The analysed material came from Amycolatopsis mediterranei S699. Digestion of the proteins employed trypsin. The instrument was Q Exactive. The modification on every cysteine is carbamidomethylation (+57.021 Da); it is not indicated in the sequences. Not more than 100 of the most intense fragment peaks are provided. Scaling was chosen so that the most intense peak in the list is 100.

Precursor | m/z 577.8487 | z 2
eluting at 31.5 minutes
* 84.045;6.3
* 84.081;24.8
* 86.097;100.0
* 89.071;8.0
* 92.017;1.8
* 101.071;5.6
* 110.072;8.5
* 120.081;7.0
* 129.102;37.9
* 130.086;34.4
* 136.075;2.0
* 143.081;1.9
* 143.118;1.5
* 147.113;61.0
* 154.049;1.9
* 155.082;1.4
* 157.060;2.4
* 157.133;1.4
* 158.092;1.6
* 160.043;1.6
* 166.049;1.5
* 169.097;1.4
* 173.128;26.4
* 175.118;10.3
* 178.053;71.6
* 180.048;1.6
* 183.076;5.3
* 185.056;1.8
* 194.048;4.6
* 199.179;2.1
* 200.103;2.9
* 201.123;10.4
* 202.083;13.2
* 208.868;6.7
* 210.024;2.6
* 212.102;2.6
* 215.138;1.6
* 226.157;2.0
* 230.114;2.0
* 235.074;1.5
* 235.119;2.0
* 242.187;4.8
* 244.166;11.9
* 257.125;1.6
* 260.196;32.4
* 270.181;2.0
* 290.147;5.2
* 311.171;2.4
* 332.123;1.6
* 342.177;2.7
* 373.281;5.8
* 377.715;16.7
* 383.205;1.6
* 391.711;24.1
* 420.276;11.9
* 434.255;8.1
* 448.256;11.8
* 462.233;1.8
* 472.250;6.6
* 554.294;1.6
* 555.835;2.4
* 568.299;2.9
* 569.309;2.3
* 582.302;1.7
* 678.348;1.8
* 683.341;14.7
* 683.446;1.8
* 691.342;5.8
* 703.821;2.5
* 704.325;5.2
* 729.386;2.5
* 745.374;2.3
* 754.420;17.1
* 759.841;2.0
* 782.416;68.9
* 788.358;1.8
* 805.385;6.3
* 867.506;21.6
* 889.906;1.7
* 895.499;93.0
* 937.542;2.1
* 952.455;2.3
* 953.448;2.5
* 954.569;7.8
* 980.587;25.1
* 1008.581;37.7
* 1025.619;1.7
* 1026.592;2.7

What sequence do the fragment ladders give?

A precursor at m/z 577.8487 with charge 2+ means a neutral mass of 1153.683 Da.

y ladder as read from the C-terminus, with water plus a proton (19.018) as the base:
y1 147.113: +128.095 = K
y2 260.196: +113.083 = L/I
y3 373.281: +113.085 = L/I
y? 683.446: +310.165 = a stretch that the mass alone does not identify
y? 954.569: +271.123 = maybe D + R; order not shown
Spacing between the final y ion and MH+: 200.12 = maybe L/I + S, or T + V; order not shown

Starting from a proton (1.007), the b series reads from the N-terminus:
b2 201.123: +200.116 = maybe L/I + S, or T + V; order not shown
b4 472.250: +271.127 = maybe D + R; order not shown
b5 569.309: +97.059 = P
b6 683.341: +114.032 = N
b7 782.416: +99.075 = V
b8 895.499: +113.083 = L/I
b9 1008.581: +113.082 = L/I
Whole peptide (MH+, less water) minus the last b ion: 128.10 = K

That gives <200.116><271.127>PNVLLK; these steps do not settle the rest. I and L are not distinguished.

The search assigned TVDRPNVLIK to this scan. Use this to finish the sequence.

TV accounts for the 200.116 gap (calc. 200.116).
DR accounts for the 271.127 gap (calc. 271.128).
The peptide's calculated mass is 1153.682 Da.

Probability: 99%
Annotated peaks: imm(K-NH3) 84.081; imm(L/I) 86.097; y1-H2O 129.102; y1-NH3 130.086; y1 147.113; a2 173.128; b2 201.123; internal PN 212.102; y2-H2O 242.187; y2 260.196; internal PNV 311.171; b6 2+ 342.177; y3 373.281; b7 2+ 391.711; y7 2+ 420.276; b8 2+ 448.256; b4 472.250; b5 569.309; b6 683.341; y6 683.446; a7 754.420; b7 782.416; a8 867.506; b8 895.499; y8-NH3 937.542; y8 954.569; a9 980.587; b9 1008.581